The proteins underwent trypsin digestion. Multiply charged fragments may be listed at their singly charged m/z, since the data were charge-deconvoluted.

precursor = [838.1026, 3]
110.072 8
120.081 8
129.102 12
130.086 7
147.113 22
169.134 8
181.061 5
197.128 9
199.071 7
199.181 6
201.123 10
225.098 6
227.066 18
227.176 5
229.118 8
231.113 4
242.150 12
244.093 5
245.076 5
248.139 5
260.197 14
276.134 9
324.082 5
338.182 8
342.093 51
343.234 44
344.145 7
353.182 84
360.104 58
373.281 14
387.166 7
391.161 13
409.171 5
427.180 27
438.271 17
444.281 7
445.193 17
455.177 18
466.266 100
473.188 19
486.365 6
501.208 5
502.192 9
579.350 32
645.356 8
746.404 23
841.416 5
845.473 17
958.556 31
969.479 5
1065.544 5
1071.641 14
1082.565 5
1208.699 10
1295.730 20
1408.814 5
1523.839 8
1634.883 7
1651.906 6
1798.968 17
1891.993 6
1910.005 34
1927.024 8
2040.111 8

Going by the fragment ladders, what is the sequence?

The precursor, m/z 838.1026 with charge state 3+, has neutral mass 2511.286 Da.

y ions in order from the C-terminus, measured from water plus a proton (19.018):
y1 147.113: +128.095 = K
y3 343.234: +196.121 = possibly P + V
y4 444.281: +101.047 = T
y6 645.356: +201.075 = possibly N + S
y7 746.404: +101.048 = T
y8 845.473: +99.069 = V
y9 958.556: +113.083 = L/I
y10 1071.641: +113.085 = L/I
y11 1208.699: +137.058 = H
y12 1295.730: +87.031 = S
y13 1408.814: +113.084 = L/I
y14 1523.839: +115.025 = D
y15 1651.906: +128.067 = Q
y16 1798.968: +147.062 = F
y17 1927.024: +128.056 = Q
y18 2040.111: +113.087 = L/I
End of the y ladder to MH+: 472.18 = residues left unassigned

From the N-terminus, the b series, with one proton (1.007) as its origin:
b2 245.076: +244.069 = possibly D + E, or M(+15.99) + P
b3 360.104: +115.028 = D
b4 473.188: +113.084 = L/I

Partial sequence: (244.069 Da)DLLQFQDLSHLLVT(201.075 Da)T(196.121 Da)K. Read L as L or I.

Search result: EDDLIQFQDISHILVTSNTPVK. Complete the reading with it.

ED weighs 244.070, for the gap of 244.069.
SN weighs 201.075, for the gap of 201.075.
PV weighs 196.121, for the gap of 196.121.
The peptide's calculated mass is 2511.286 Da.

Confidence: firm
Interpreted peaks:
y1+: 147.113
y3+: 343.234
y4+: 444.281
y6+: 645.356
y7+: 746.404
y8+: 845.473
y9+: 958.556
y10+: 1071.641
y11+: 1208.699
y12+: 1295.730
y13+: 1408.814
y14+: 1523.839
y15+: 1651.906
y16+: 1798.968
y17+: 1927.024
y18+: 2040.111
b2+: 245.076
b3+: 360.104
b4+: 473.188
y1-H2O+: 129.102
y1-NH3+: 130.086
y15-NH3+: 1634.883
y17-NH3+: 1910.005
b2-H2O+: 227.066
b3-H2O+: 342.093
b4-H2O+: 455.177
b17-NH3++: 969.479
a4+: 445.193
internal PV-CO: 169.134
internal PV: 197.128
internal LI-CO: 199.181
internal IS: 201.123
internal SH: 225.098
internal LI: 227.176
internal DL: 229.118
internal IQ: 242.150
internal QD: 244.093
internal QF-CO: 248.139
internal QF: 276.134
internal ISH: 338.182
internal DDL: 344.145
internal FQD: 391.161
immonium H: 110.072
immonium F: 120.081